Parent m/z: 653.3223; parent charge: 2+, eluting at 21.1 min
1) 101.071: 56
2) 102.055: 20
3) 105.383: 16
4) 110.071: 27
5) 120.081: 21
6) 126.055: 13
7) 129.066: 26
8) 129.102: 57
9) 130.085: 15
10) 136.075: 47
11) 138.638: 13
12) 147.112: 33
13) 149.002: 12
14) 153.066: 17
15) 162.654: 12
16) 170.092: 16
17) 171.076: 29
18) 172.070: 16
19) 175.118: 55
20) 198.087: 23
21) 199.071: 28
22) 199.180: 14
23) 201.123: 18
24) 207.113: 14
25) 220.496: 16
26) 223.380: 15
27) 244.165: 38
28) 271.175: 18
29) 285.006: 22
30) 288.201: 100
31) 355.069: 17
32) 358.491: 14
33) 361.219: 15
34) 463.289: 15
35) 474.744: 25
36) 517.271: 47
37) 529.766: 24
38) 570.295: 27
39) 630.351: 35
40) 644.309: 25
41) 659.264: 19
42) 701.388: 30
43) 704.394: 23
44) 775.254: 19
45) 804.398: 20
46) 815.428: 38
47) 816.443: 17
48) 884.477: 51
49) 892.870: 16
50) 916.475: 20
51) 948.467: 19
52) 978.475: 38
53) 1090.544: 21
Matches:
* QSSSTNAINDLR - secure, 99%
PTMs: none; Chemical formula: C51H88N18O22; Calculated mass: 1304.6321 Da; Mass error: -1.5 ppm; Explained intensity: 37%; Bonds covered: 8 of 11; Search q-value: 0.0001; Protein match: LIM domain and actin binding 1 (LIMA1, A0A8C0PHB9)
Labelled peaks: 175.118 y1, 288.201 y2, 517.271 y4, 630.351 y5, 701.388 y6, 815.428 y7, 916.475 y8, 1090.544 y10, 271.175 y2-NH3, 198.087 b2-H2O, 199.071 b2-NH3, 659.264 b7-NH3, 101.071 a1, 644.309 prec-H2O^2

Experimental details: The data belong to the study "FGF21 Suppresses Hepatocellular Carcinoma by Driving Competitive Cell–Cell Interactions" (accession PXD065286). Derived from Canis lupus familiaris. Recorded for this sample: strain: MDCK; material: cells; genotype: FLAG-tagged ASK1 stable expression with tetracycline-inducible Scrib shRNA; extract: biotin switch, anti-FLAG immunoprecipitation of ASK1, trypsin digest. Digestion protease: trypsin. Source instrument: Q Exactive.